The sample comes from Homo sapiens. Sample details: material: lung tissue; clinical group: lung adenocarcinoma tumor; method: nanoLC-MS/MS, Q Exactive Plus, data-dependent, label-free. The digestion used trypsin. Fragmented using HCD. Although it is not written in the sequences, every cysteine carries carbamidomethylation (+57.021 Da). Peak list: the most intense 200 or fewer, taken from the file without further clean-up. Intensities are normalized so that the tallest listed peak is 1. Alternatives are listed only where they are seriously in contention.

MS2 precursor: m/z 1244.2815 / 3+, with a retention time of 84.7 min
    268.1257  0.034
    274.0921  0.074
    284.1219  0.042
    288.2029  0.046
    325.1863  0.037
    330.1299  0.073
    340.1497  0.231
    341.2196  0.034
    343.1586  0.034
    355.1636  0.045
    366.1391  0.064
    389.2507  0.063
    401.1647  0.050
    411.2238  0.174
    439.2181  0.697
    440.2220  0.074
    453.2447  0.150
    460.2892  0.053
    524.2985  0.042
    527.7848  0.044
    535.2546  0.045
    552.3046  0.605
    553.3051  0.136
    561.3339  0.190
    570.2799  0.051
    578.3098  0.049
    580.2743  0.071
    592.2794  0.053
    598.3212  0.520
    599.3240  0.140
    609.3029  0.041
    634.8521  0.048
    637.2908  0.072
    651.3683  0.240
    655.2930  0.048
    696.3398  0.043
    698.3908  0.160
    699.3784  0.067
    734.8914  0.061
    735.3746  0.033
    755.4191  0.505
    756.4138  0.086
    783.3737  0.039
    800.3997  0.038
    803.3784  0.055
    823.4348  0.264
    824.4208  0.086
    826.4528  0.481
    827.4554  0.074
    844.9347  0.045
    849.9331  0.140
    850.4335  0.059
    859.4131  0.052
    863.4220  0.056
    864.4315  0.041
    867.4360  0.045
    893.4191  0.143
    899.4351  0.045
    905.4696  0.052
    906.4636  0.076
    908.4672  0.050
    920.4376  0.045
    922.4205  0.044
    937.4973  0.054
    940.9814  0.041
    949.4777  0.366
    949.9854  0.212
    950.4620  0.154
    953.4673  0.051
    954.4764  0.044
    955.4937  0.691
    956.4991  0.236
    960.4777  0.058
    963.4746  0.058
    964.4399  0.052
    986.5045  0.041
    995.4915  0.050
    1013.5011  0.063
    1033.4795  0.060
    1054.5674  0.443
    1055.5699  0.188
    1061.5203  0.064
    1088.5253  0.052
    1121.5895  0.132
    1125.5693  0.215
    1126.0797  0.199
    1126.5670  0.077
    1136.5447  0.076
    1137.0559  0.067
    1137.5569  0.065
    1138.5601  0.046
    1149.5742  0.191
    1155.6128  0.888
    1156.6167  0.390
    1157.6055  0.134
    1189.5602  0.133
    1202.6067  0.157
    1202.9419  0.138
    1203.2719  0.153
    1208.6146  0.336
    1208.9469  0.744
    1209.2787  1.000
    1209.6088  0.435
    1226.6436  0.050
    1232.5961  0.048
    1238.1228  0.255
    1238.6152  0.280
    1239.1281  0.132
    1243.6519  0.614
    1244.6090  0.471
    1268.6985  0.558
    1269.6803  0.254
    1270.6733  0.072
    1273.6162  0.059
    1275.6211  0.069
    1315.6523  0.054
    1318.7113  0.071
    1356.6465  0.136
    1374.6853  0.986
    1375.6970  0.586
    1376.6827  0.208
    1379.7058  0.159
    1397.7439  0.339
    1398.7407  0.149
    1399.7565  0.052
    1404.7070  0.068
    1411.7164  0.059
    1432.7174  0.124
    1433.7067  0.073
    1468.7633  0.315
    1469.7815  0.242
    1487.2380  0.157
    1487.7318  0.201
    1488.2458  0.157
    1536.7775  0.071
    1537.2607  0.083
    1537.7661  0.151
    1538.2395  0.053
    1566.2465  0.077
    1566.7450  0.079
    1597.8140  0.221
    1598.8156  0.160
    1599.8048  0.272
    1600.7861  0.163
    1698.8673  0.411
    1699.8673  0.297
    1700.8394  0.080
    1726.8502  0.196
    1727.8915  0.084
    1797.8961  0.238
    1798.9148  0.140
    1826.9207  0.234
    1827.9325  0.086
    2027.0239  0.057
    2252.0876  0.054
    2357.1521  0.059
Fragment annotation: [(288.2029, "y2"), (325.1863, "PQV internal"), (330.1299, "AEE internal"), (389.2507, "y3"), (401.1647, "AEEA internal"), (453.2447, "PQVQ internal"), (460.2892, "y4"), (527.7848, "y10 2+"), (561.3339, "y5"), (578.3098, "y11 2+"), (634.8521, "y12 2+"), (698.3908, "y6"), (699.3784, "y13 2+"), (734.8914, "y14 2+"), (755.4191, "y7"), (826.4528, "y8"), (827.4554, "y8 isotope"), (908.4672, "b8-H2O"), (937.4973, "y9-H2O"), (955.4937, "y9"), (956.4991, "y9 isotope"), (963.4746, "y18 2+"), (1054.5674, "y10"), (1055.5699, "y10 isotope"), (1125.5693, "y21 2+"), (1126.0797, "y21 2+ isotope"), (1155.6128, "y11"), (1156.6167, "y11 isotope"), (1238.1228, "y24 2+"), (1238.6152, "y24 2+ isotope"), (1268.6985, "y12"), (1374.6853, "y27 2+"), (1379.7058, "y13-H2O"), (1397.7439, "y13"), (1398.7407, "y13 isotope"), (1468.7633, "y14"), (1597.8140, "y15"), (1598.8156, "y15 isotope"), (1726.8502, "y16"), (1797.8961, "y17"), (1798.9148, "y17 isotope")]
Likeliest peptide: [+42.0106]-QVEVIVDTGAMAPGAPQVQAEEAELTVEAGHTATLR
Probability correct: 90%
Chemical formula: C159H260N44O57S
Calculated mass: 3729.8520 Da
Cleavages seen: 20 of 35
From protein: Basement membrane-specific heparan sulfate proteoglycan core protein (HSPG2, P98160)
Protein positions: 3197-3232
Measured neutral mass: 3729.823 Da
Order taken from the database: Q1-G9, A10-A12, P13-A15, P16-V18, L35-R36